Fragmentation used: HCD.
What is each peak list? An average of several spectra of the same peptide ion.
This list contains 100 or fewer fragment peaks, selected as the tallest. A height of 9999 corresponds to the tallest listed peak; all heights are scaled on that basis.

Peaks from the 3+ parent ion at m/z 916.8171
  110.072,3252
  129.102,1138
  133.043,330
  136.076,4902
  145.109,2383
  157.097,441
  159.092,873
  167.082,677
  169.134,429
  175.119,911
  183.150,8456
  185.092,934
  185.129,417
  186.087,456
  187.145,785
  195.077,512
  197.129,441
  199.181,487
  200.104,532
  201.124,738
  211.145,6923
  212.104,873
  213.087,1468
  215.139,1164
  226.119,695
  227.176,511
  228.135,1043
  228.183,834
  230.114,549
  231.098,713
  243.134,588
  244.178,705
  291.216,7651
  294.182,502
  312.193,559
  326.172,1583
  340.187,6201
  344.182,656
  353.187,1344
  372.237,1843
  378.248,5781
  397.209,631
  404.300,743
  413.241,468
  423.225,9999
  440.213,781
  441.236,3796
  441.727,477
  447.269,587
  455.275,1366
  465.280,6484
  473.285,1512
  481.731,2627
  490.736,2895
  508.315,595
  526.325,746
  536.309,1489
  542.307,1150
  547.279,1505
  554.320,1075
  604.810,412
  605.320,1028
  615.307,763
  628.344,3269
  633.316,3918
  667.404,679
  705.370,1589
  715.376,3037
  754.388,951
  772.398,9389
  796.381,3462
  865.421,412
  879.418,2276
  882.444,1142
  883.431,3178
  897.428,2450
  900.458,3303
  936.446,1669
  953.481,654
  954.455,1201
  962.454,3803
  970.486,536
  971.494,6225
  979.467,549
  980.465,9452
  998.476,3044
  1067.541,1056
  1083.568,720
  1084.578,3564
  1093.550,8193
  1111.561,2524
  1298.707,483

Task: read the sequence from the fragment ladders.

A precursor at m/z 916.8171 with charge 3+ means a neutral mass of 2747.429 Da.

The y series is read from the C-terminus and starts from water plus a proton (19.018):
y1 291.216: +272.198 = K(+144.10)
y2 378.248: +87.032 = S
y3 465.280: +87.032 = S
y4 628.344: +163.064 = Y
y5 715.376: +87.032 = S
y6 772.398: +57.022 = G
y7 900.458: +128.060 = Q
y8 971.494: +71.036 = A
y9 1084.578: +113.084 = L/I
y11 1298.707: +214.129 = maybe L/I + T; order not shown
Last y ion to whole peptide (MH+): 1449.73 = a gap of unknown composition

b ladder as read from the N-terminus, with a proton (1.007) as the base:
b1 244.178: +243.171 = V with the terminal +144.10
b2 372.237: +128.059 = Q
b3 473.285: +101.048 = T
b 633.316: +160.031 = maybe C + G; order not shown
b 796.381: +163.065 = Y
b 897.428: +101.047 = T
b 998.476: +101.048 = T
b 1111.561: +113.085 = L/I

Joining the ladders at b 1111.561 and y 1298.707: 339.18 = a gap of unknown composition

These steps get as far as [iTRAQ4plex]-VQT<gap 160.031>YTTL<gap 339.18><gap 214.129>LAQGSYSSK[iTRAQ4plex], leaving the gaps open. L stands for leucine or isoleucine, which have the same mass.

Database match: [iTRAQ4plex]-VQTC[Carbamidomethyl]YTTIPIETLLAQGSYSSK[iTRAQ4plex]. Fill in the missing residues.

C[Carbamidomethyl] accounts for the 160.031 gap (calc. 160.031).
PIE accounts for the 339.18 gap (calc. 339.179).
TL accounts for the 214.129 gap (calc. 214.132).
Peptide mass: 2747.430 Da (calculated).

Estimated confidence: near certain, 99%
What each peak is:
291.216  y1
378.248  y2
465.280  y3
628.344  y4
715.376  y5
772.398  y6
900.458  y7
971.494  y8
1084.578  y9
1298.707  y11
244.178  b1
372.237  b2
473.285  b3
633.316  b4
796.381  b5
897.428  b6
998.476  b7
1111.561  b8
447.269  y3-H2O
754.388  y6-H2O
882.444  y7-H2O
883.431  y7-NH3
441.727  y7-H2O++
953.481  y8-H2O
705.370  y12-H2O++
455.275  b3-H2O
615.307  b4-H2O
879.418  b6-H2O
980.465  b7-H2O
1093.550  b8-H2O
605.320  a4
970.486  a7
1083.568  a8
183.150  internal-IP-CO
185.129  internal-LA
186.087  internal-QG
187.145  internal-TI-CO
197.129  internal-TI-H2O
199.181  internal-LL-CO
200.104  internal-AQ
211.145  internal-IP
212.104  internal-QT-H2O
213.087  internal-ET-H2O
215.139  internal-TI
227.176  internal-LL
230.114  internal-QT
231.098  internal-ET
243.134  internal-IE
294.182  internal-TIP-H2O
312.193  internal-TIP
326.172  internal-IET-H2O
340.187  internal-PIE
344.182  internal-IET
413.241  internal-TTIP
441.236  internal-PIET
554.320  internal-PIETL
667.404  internal-PIETLL
133.043  imm(C(cam))
136.076  imm(Y)
145.109  tag ion